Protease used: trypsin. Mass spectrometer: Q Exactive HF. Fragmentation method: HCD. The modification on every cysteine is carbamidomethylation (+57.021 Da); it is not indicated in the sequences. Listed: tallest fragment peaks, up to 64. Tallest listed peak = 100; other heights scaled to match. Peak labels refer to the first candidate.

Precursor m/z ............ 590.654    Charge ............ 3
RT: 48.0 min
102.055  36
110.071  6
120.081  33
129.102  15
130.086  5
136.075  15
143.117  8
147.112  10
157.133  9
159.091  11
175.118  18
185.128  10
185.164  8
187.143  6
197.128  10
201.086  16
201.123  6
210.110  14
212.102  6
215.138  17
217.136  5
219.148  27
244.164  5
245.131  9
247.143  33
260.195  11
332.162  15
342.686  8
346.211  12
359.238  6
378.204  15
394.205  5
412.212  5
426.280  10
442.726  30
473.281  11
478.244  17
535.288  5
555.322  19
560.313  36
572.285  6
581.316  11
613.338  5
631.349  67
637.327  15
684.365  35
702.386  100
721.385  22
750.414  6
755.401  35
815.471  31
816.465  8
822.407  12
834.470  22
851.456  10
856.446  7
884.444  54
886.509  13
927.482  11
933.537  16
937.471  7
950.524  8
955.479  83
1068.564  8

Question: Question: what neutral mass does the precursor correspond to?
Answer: Result 1768.940 Da; calc: (m/z − 1.00728) × 3.

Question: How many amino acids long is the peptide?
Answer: The peptide has 17 residues.

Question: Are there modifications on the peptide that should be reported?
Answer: Modifications to report: none.

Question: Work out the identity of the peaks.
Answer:
| m/z | ion |
|---|---|
| 175.118 | y(1) |
| 359.238 | y(3) |
| 473.281 | y(4) |
| 560.313 | y(5) |
| 631.349 | y(6) |
| 702.386 | y(7) |
| 815.471 | y(8) |
| 886.509 | y(9) |
| 426.280 | b(4) |
| 555.322 | b(5) |
| 684.365 | b(6) |
| 342.686 | b(6)++ |
| 755.401 | b(7) |
| 378.204 | b(7)++ |
| 884.444 | b(8) |
| 442.726 | b(8)++ |
| 955.479 | b(9) |
| 478.244 | b(9)++ |
| 1068.564 | b(10) |
| 613.338 | y(6)-H2O |
| 535.288 | y(11)-NH3++ |
| 120.081 | b(2)-NH3++ |
| 937.471 | b(9)-H2O |
| 856.446 | a(8) |
| 927.482 | a(9) |
| 157.133 | int(AL-CO) |
| 185.128 | int(AL) |
| 201.086 | int(EA) |
| 102.055 | imm. E |

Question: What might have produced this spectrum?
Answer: RVAVEEAEALAASNLAR
Match probability: 99%